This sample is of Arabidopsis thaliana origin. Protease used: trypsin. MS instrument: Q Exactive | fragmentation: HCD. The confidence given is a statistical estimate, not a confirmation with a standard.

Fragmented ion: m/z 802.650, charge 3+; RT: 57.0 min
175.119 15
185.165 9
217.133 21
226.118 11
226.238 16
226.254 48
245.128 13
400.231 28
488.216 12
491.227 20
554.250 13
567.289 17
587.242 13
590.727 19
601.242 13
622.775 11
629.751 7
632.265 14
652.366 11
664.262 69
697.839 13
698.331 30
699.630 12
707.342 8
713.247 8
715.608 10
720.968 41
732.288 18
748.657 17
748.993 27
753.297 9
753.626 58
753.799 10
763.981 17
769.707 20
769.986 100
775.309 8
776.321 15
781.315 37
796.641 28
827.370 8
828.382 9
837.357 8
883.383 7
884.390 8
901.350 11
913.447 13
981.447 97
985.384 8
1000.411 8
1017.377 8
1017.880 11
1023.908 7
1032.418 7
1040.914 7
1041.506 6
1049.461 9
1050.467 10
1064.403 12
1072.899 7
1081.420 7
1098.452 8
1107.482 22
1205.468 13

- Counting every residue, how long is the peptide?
  20 residues.

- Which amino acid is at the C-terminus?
  Arginine [R].

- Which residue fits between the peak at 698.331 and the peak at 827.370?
  The gap amounts to 129.039; the matching residue is glutamate (E) at residue mass 129.043.

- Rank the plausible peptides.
  FPQDM[Oxidation]HEYHGS[Phospho]PGEMGTSFR [99%]

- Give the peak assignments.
  y1 175.119
a2 217.133
PQ internal 226.118
b2 245.128
b4 488.216
y9^2+ 491.227
y11-H3PO4^2+ 554.250
y5 567.289
b9^2+ 601.242
y12-H3PO4^2+ 622.775
b10^2+ 629.751
b11-H3PO4^2+ 664.262
y6 698.331
b11^2+ 713.247
y13^2+ 753.297
y19^3+ 753.626
y13^2+ iso1 753.799
parent-H3PO4^3+ 769.986
parent-CH4SO^3+ 781.315
parent-H2O^3+ 796.641
y7 827.370
y15-H3PO4^2+ 837.357
y8 884.390
b7 901.350
y9 981.447
y17-CH4SO^2+ 985.384
b8-CH4SO 1000.411
y17^2+ 1017.377
y17^2+ iso1 1017.880
y18-H3PO4^2+ 1032.418
y10-H3PO4 1050.467
b8 1064.403
y18-NH3^2+ 1072.899
y18^2+ 1081.420
y11-H3PO4 1107.482
y11 1205.468